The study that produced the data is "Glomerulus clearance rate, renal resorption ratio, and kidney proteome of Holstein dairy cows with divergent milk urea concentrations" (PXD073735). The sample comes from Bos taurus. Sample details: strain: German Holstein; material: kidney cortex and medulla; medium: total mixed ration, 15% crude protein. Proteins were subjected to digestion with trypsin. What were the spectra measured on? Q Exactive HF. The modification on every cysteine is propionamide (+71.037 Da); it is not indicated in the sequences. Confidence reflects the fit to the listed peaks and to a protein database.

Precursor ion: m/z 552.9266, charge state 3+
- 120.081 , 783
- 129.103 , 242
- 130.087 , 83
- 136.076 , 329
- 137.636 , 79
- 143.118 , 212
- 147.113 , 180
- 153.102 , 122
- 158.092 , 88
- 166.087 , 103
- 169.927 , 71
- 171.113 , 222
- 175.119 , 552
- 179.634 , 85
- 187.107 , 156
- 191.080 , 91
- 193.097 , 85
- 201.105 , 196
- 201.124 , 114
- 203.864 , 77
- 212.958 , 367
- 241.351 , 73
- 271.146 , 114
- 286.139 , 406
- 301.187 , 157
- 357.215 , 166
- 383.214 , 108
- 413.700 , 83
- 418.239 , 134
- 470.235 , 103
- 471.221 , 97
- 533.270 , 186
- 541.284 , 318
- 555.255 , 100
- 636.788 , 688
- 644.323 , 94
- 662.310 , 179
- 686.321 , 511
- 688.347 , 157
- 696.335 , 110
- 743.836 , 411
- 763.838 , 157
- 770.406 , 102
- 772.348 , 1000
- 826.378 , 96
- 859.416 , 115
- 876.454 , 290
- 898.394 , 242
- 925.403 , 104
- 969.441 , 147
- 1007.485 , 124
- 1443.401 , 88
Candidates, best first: {"LGDVYVNDAFGTAHR and a sodium ion in place of a proton (+21.982 Da), position not fixed by the fragments": 0.90}
Precursor neutral mass: 1655.758 Da
Ions assigned: 772.348 [y(14)++], 120.081 [imm(F)], 636.788 [y(11)++], 175.119 [y(1)+], 686.321 [y(12)++], 743.836 [y(13)++], 286.139 [b(3)+], 136.076 [imm(Y)], 541.284 [y(5)+], 898.394 [b(8)+], 171.113 [b(2)+], 143.118 [a(2)+], 688.347 [y(6)+], 763.838 [y(14)-NH3++], 969.441 [b(9)+], 153.102 [b(2)-H2O+], 271.146 [y(5)++], 383.214 [y(3)+], 555.255 [y(10)++], 158.092 [y(1)-NH3+]